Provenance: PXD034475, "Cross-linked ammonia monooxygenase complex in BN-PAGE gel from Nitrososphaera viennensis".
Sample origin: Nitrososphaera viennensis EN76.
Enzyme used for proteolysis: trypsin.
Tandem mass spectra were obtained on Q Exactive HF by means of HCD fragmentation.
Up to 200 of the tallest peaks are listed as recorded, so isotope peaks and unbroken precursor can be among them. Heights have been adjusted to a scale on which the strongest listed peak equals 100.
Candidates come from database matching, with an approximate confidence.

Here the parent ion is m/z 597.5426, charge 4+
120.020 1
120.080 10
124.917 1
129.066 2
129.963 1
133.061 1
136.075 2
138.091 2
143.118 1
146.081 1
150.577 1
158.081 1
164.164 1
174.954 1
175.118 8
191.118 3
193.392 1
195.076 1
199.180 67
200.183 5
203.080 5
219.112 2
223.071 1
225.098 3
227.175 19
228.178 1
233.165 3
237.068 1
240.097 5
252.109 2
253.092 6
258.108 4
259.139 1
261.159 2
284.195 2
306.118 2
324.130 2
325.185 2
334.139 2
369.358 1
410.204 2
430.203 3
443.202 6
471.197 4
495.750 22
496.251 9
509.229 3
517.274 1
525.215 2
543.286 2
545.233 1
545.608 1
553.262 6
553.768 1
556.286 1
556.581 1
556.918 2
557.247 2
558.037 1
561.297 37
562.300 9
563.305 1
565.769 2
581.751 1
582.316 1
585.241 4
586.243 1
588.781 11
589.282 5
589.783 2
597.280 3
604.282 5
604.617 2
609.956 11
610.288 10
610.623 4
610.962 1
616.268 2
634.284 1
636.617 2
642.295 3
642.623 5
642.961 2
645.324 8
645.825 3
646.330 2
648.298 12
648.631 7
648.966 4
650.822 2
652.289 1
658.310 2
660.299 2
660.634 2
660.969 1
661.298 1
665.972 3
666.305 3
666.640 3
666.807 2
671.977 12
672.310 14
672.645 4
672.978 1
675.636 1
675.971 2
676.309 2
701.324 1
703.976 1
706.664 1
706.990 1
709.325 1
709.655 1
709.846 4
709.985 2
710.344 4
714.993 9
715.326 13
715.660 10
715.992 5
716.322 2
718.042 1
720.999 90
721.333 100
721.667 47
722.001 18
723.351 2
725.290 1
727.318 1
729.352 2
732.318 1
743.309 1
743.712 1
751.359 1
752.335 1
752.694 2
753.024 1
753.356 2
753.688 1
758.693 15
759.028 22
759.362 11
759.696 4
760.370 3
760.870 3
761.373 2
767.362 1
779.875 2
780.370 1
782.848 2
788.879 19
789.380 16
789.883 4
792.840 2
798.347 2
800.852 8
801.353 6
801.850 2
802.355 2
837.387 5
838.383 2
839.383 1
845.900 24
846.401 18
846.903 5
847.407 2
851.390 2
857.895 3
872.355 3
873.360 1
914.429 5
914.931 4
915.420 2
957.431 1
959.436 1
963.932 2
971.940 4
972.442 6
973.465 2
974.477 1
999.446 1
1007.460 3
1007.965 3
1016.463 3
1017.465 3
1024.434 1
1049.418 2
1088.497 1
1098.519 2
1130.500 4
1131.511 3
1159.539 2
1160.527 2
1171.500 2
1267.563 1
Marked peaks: y1 +R = 175.118, y5 = 561.297, y9²⁺ = 495.750, y10²⁺ +D = 553.262, y11²⁺ +A = 588.781, y12²⁺ +I = 645.324, y13²⁺ +E = 709.846, y15²⁺ +GT = 788.879, y16²⁺ +N = 845.900, y17²⁺ +H = 914.429, y17³⁺ = 609.956, y18²⁺ +D = 971.940, y18³⁺ = 648.298, y19²⁺ +A = 1007.460, y19³⁺ = 671.977, y20³⁺ +F = 720.999, y21³⁺ +I = 758.693, b2 +II = 227.175, b10 = 1098.519, y2-NH3 = 259.139, y5-H2O = 543.286, y6-H2O = 658.310, y9-NH3 = 973.465, y10-NH3 = 1088.497, y11-NH3 = 1159.539, y14-H2O²⁺ = 751.359, y15-H2O²⁺ = 779.875, y16-NH3²⁺ = 837.387, a2 = 199.180, internal FA-CO = 191.118, internal FA = 219.112, internal DH-CO = 225.098, internal IF-CO = 233.165, internal HN = 252.109, internal DH = 253.092, internal IF = 261.159, internal ADH = 324.130, internal FAD = 334.139, internal DSAR = 430.203, internal FADH = 471.197, F immonium = 120.080, a2 isotope = 200.183, b2 isotope = 228.178, y9²⁺ isotope = 496.251, y10²⁺ isotope = 553.768, y5 isotope = 562.300, y5 2nd isotope = 563.305, y11²⁺ isotope = 589.282, y11²⁺ 2nd isotope = 589.783, y17³⁺ isotope = 610.288, y17³⁺ 2nd isotope = 610.623, y17³⁺ 3rd isotope = 610.962, y12²⁺ isotope = 645.825, y12²⁺ 2nd isotope = 646.330, y18³⁺ isotope = 648.631, y18³⁺ 2nd isotope = 648.966, y19³⁺ isotope = 672.310, y19³⁺ 2nd isotope = 672.645, y19³⁺ 3rd isotope = 672.978, y13²⁺ isotope = 710.344, y20³⁺ isotope = 721.333, y20³⁺ 2nd isotope = 721.667, y20³⁺ 3rd isotope = 722.001, y21³⁺ isotope = 759.028, y21³⁺ 2nd isotope = 759.362, y21³⁺ 3rd isotope = 759.696, y15-H2O²⁺ isotope = 780.370, y15²⁺ isotope = 789.380, y15²⁺ 2nd isotope = 789.883, y16²⁺ isotope = 846.401, y16²⁺ 2nd isotope = 846.903, y16²⁺ 3rd isotope = 847.407, y17²⁺ isotope = 914.931, y18²⁺ isotope = 972.442, y9-NH3 isotope = 974.477, y19²⁺ isotope = 1007.965
Shortlist:
1. IIFADHNGTEIADSARDPSTTR	99%
Mods: none
Chemical formula: C100H159N31O37
Monoisotopic mass: 2386.1513 Da
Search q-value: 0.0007
Protein match: Putative sensor protein (NVIE_001950, A0A060HFL5)
Species: Nitrososphaera viennensis